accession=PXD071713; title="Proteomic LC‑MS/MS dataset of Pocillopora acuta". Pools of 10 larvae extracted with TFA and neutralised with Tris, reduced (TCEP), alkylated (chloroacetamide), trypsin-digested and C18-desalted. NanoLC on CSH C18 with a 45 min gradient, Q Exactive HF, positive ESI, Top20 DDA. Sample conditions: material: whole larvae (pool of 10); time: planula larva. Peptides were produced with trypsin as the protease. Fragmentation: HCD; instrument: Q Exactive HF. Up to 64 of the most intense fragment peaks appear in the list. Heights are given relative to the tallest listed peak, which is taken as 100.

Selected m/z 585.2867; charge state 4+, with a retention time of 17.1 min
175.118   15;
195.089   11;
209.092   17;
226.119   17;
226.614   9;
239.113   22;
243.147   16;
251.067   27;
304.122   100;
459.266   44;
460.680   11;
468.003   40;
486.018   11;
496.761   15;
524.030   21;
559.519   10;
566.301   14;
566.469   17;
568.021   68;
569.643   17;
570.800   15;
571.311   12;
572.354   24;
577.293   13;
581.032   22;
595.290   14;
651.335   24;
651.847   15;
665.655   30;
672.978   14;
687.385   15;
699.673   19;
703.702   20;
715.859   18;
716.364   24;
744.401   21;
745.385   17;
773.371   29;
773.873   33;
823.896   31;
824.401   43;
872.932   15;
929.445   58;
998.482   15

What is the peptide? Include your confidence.
NKTHGGPTDETRHYGDLGNIR, 0.99

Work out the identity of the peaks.
* 175.118 = y1
* 226.119 = b2-NH3
* 243.147 = b2
* 459.266 = y4
* 572.354 = y5
* 577.293 = b6-H2O
* 581.032 = precursor-NH3 4+
* 595.290 = b6
* 651.335 = y11 2+
* 665.655 = y18 3+
* 687.385 = y6
* 715.859 = y12 2+
* 716.364 = y12 2+ isotope
* 744.401 = y7
* 773.371 = y13 2+
* 773.873 = y13 2+ isotope
* 823.896 = y14 2+
* 824.401 = y14 2+ isotope
* 929.445 = y17 2+

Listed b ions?
b2 and b6.

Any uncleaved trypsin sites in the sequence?
Cleavage did not occur after K2 and R12; the total is 2.

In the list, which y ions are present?
y1, y4, y5, y6, y7, y11, y12, y13, y14, y17 and y18.